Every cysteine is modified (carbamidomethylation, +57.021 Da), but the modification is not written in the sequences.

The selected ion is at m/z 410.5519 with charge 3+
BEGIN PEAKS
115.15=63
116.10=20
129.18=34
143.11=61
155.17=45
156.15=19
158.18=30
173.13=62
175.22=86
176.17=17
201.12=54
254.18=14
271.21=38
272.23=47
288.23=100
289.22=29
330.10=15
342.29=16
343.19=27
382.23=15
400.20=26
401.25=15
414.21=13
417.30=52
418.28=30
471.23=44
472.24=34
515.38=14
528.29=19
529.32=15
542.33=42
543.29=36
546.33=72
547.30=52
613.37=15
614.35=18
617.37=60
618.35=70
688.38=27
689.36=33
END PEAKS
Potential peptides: {"KAAEAAAAEELR": "very strong, 99%"}
Error: -5.9 ppm
Bond coverage: 9 of 11
From protein: Centrosomal protein of 162 kDa (AB1Y20_020749, A0AB34JYA7)
Organism: Prymnesium parvum
Annotated peaks: 288.23 (y2), 175.22 (y1), 546.33 (y4), 617.37 (y5), 417.30 (y3), 471.23 (b5), 542.33 (b6), 271.21 (b3), 158.18 (y1-NH3), 688.38 (y6), 400.20 (b4), 528.29 (b11²⁺ or y4-H2O), 613.37 (b7), 382.23 (b4-H2O), 254.18 (b3-NH3)

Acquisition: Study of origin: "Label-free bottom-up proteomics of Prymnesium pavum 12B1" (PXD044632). The analysed material came from Prymnesium parvum. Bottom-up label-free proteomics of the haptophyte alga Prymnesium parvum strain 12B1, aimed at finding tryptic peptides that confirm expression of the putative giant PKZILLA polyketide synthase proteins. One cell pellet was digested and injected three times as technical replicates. Sample conditions: strain: 12B1; material: lyophilized cell pellet; extract: tryptic peptides (urea/SDS lysate). Proteins were digested with trypsin. Precursors were fragmented using HCD; instrument: Orbitrap Fusion. Fragment tolerance: 0.5 m/z.